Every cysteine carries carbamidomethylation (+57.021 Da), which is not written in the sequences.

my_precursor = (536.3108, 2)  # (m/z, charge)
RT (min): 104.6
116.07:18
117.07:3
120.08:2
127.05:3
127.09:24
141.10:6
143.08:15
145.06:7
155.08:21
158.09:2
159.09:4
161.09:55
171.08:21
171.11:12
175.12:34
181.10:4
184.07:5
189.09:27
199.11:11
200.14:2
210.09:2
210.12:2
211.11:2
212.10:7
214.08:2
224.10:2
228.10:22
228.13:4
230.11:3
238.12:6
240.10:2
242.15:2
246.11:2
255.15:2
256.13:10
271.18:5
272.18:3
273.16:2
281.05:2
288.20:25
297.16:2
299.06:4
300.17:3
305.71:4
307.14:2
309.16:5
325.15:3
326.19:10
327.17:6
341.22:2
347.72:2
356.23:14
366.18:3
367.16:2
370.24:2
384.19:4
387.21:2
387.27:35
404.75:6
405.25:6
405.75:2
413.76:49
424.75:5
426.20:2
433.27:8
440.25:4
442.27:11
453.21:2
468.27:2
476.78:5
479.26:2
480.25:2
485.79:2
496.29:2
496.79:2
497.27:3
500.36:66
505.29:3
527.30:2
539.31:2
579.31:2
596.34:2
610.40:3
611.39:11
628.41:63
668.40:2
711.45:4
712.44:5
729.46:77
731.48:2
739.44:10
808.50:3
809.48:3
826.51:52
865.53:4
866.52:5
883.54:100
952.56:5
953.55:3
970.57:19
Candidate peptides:
* TSGPTQLVLR (99%)
PTMs: none; Error: -1.3 ppm; Share of listed intensity explained: 84%; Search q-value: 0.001; Species: Mus musculus; Termini: one end was not made by the enzyme
Annotated peaks: 117.07 = internal SG-CO, 127.05 = internal SG-H2O, 127.09 = internal GP-CO, 145.06 = internal SG, 155.08 = internal GP, 158.09 = y1-NH3, 161.09 = a2, 171.08 = b2-H2O, 171.11 = internal PT-CO, 175.12 = y1, 181.10 = internal PT-H2O, 189.09 = b2, 199.11 = internal PT, 212.10 = internal TQ-H2O, 228.10 = b3-H2O, 230.11 = internal TQ, 238.12 = internal GPT-H2O, 242.15 = internal QL, 246.11 = b3, 256.13 = internal GPT, 271.18 = y2-NH3, 288.20 = y2, 309.16 = internal PTQ-H2O, 325.15 = b4-H2O, 327.17 = internal PTQ, 341.22 = internal QLV, 356.23 = y6-H2O++, 384.19 = internal GPTQ, 387.27 = y3, 404.75 = y7-H2O++, 405.25 = y7-NH3++, 413.76 = y7++, 426.20 = b5-H2O, 433.27 = y8-H2O++, 440.25 = internal PTQL, 442.27 = y8++, 476.78 = y9-H2O++, 485.79 = y9++, 500.36 = y4, 527.30 = precursor-H2O++, 611.39 = y5-NH3, 628.41 = y5, 711.45 = y6-H2O, 712.44 = y6-NH3, 729.46 = y6, 808.50 = y7-H2O, 809.48 = y7-NH3, 826.51 = y7, 865.53 = y8-H2O, 883.54 = y8, 952.56 = y9-H2O, 970.57 = y9

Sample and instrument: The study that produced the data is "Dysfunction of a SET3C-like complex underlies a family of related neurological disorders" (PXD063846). Organism of origin: Mus musculus. The sample: strain: Flp-In T-REx 293; material: cells; genotype: TBLR1 knockout; treatment: bait: wild-type TBLR1-mCherry. Proteins were cut into peptides with trypsin. The spectra were recorded with HCD fragmentation.